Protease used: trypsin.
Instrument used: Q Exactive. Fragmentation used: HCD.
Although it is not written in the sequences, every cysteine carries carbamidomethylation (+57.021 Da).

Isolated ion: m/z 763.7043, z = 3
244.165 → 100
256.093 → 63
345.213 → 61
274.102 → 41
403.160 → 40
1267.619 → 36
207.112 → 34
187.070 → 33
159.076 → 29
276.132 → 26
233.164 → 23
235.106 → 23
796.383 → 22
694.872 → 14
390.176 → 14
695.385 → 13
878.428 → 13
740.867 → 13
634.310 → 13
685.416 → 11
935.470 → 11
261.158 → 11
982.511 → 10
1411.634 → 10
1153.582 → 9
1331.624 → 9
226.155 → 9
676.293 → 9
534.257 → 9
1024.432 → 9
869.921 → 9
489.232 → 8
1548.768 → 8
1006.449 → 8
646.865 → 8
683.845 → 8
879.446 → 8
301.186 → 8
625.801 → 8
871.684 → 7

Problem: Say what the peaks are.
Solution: 159.076 -> a2, 187.070 -> b2, 207.112 -> SF-CO internal, 226.155 -> y2-H2O, 233.164 -> FL-CO internal, 235.106 -> SF internal, 244.165 -> y2, 256.093 -> b3-H2O, 261.158 -> FL internal, 274.102 -> b3, 276.132 -> FQ internal, 345.213 -> y3, 390.176 -> FQN internal, 403.160 -> b4-H2O, 534.257 -> b5, 625.801 -> y11-NH3 2+, 634.310 -> y11 2+, 683.845 -> y12 2+, 685.416 -> y6, 740.867 -> y13 2+, 796.383 -> y14-NH3 2+, 869.921 -> y15-NH3 2+, 878.428 -> y15 2+, 982.511 -> y8, 1153.582 -> y10, 1267.619 -> y11

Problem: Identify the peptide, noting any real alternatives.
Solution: DASFLFQNVNGNCHNLITPK [99%]